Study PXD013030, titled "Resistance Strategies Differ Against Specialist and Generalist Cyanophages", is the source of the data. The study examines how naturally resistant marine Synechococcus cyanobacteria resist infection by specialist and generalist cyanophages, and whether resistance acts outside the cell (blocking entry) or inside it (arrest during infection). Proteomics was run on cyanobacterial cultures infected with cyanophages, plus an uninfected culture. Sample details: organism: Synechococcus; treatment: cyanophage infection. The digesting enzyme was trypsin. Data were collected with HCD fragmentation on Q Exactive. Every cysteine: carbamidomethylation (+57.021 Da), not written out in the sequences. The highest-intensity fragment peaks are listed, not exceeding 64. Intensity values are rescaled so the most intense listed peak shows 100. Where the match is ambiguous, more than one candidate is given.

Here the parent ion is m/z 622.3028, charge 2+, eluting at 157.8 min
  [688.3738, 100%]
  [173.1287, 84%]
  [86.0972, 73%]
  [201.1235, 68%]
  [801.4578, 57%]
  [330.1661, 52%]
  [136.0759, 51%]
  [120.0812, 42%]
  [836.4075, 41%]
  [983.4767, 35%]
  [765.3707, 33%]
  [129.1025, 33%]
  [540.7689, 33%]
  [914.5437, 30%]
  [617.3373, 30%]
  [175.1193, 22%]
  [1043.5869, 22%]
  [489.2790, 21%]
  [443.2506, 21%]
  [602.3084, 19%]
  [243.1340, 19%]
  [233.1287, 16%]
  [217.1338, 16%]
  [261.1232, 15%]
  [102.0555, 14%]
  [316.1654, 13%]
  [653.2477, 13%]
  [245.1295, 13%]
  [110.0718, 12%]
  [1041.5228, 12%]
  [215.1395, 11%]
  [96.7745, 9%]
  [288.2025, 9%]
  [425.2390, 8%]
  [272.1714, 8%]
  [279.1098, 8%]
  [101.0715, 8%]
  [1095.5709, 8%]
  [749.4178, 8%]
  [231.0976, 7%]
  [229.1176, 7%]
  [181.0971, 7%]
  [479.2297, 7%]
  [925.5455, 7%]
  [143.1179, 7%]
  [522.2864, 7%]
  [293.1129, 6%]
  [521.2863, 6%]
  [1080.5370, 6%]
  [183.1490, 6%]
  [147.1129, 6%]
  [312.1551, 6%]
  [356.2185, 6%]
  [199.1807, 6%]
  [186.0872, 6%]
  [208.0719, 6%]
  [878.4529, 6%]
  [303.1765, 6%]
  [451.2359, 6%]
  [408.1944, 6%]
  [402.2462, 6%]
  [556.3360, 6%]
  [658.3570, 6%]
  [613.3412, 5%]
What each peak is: y1 = 175.12 | y2 = 272.17 | y5 = 602.31 | y6 = 765.37 | y7 = 836.41 | y8 = 983.48 | y9 = 1080.54 | y9^2+ = 540.77 | b2 = 261.12 | b3 = 408.19 | b4 = 479.23 | a2 = 233.13 | a4 = 451.24 | internal PFA = 316.17 | L/I immonium = 86.10 | F immonium = 120.08 | Y immonium = 136.08
Interpretation: YPFAYGCIPR
Probability: 0.99
Modified residues: only the fixed ones
Chemical formula: C59H82N14O14S
Calculated mass: 1242.5856 Da
Precursor error: +4.4 ppm
Share of listed intensity explained: 34%
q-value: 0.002
Precursor neutral mass: 1242.591 Da
Stretches of unproven order: G6-I8